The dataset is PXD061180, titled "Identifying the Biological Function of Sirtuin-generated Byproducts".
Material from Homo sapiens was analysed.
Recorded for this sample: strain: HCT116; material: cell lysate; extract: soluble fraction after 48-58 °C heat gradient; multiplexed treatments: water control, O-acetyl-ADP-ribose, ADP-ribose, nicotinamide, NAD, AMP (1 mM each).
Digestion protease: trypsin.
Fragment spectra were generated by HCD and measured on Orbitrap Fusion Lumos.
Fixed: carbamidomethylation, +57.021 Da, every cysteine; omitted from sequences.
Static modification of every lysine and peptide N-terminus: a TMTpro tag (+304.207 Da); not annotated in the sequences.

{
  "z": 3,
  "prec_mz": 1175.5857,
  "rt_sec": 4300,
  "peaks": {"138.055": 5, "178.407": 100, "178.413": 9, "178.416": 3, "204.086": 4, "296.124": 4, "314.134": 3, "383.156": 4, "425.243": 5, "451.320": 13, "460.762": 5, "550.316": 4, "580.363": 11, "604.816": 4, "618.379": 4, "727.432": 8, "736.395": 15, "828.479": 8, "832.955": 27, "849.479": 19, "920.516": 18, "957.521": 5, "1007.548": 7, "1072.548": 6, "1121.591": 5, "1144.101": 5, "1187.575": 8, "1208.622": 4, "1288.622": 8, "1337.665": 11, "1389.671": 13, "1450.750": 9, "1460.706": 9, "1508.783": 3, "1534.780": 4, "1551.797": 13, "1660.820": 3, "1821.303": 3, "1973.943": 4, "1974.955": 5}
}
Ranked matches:
* SGTWIASNSELTPSESLATTDDETFEK | 99%
Modified residues: only the fixed ones
Calculated monoisotopic mass: 3523.7339 Da
Error: +0.4 ppm
Intensity explained: 55%
Species: Homo sapiens
Neutral mass: 3523.735 Da
Stretches of unproven order: S1-T3, P13-E15, S16-L17
Fragment annotation: 451.320: y1, 580.363: y2, 727.432: y3, 828.479: y4, 957.521: y5, 1072.548: y6, 1187.575: y7, 1288.622: y8, 1389.671: y9, 1460.706: y10, 1660.820: y12, 1973.943: y15, 550.316: b3, 736.395: b4, 849.479: b5, 920.516: b6, 1007.548: b7, 1121.591: b8, 1208.622: b9, 1337.665: b10, 1450.750: b11, 1551.797: b12, 1534.780: b12-NH3, 296.124: PSE-H2O internal, 314.134: PSE internal, 1974.955: y15 M+1